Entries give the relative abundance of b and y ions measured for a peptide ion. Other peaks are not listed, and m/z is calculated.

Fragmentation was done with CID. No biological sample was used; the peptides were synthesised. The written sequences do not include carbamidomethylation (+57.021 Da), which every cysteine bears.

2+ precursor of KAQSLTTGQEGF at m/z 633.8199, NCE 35
200.1394 24 b2
223.1077 143 y2
315.1845 36 b6²⁺
328.1979 119 b3
352.1503 155 y3
415.2299 71 b4
458.2484 59 b9²⁺
480.2089 48 y4
522.7697 333 b10²⁺
528.3140 999 b5
537.2303 297 y5
551.2804 380 b11²⁺
730.4094 369 b7
739.3257 939 y7
787.4308 95 b8
852.4098 95 y8
915.4894 571 b9
939.4418 226 y9
1044.5320 476 b10
1067.5004 59 y10
1101.5535 119 b11

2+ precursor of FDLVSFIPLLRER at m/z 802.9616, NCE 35
263.1026 10 b2
376.1867 30 b3
392.2454 20 y6²⁺
460.2627 10 y3
522.3217 10 y8²⁺
565.8376 30 y9²⁺
573.3467 10 y4
615.3719 20 y10²⁺
671.9139 999 y11²⁺
709.3555 20 b6
729.4274 20 y12²⁺
783.4835 110 y6
896.5676 20 y7
1043.6360 20 y8
1130.6681 40 y9
1430.8042 60 b12

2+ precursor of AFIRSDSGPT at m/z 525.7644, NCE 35
217.1183 370 y2
219.1128 190 b2
274.1397 120 y3
332.1969 80 b3
361.1718 120 y4
389.1981 10 b7²⁺
416.7116 100 y8²⁺
417.7089 50 b8²⁺
466.2352 509 b9²⁺
476.1987 90 y5
488.2980 240 b4
490.2458 100 y9²⁺
563.2308 140 y6
575.3300 50 b5
690.3569 370 b6
719.3318 380 y7
777.3890 430 b7
832.4159 569 y8
834.4105 999 b8
931.4632 20 b9

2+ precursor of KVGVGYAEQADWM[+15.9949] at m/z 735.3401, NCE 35
228.1707 30 b2
285.1921 20 b3
352.1326 519 y2
384.2605 170 b4
441.2820 70 b5
467.1595 210 y3
502.2640 20 b10²⁺
538.1966 330 y4
559.7775 30 b11²⁺
604.3453 519 b6
652.8171 380 b12²⁺
666.2552 360 y5
675.3824 410 b7
795.2978 220 y6
804.4250 440 b8
866.3349 390 y7
932.4836 529 b9
1003.5208 589 b10
1029.3982 80 y8
1086.4197 420 y9
1118.5476 999 b11
1185.4882 50 y10
1242.5095 330 y11
1304.6270 959 b12

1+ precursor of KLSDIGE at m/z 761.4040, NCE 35
242.1863 50 b2
318.1660 60 y3
329.2183 90 b3
444.2453 490 b4
520.2249 100 y5
557.3293 999 b5
614.3508 270 b6
633.3090 120 y6

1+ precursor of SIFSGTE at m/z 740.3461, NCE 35
249.1081 20 y2
306.1296 20 y3
348.1918 50 b3
393.1616 310 y4
435.2238 130 b4
492.2453 110 b5
540.2300 999 y5
593.2930 589 b6
653.3141 10 y6

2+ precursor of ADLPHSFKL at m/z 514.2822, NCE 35
187.0713 50 b2
260.1969 60 y2
300.1554 110 b3
316.1818 350 y5²⁺
364.7081 310 y6²⁺
397.2082 20 b4
407.2653 50 y3
421.2502 999 y7²⁺
448.7349 370 b8²⁺
478.7636 90 y8²⁺
494.2973 170 y4
534.2671 100 b5
621.2991 40 b6
631.3562 100 y5
728.4090 869 y6
768.3675 190 b7
841.4930 80 y7
896.4625 70 b8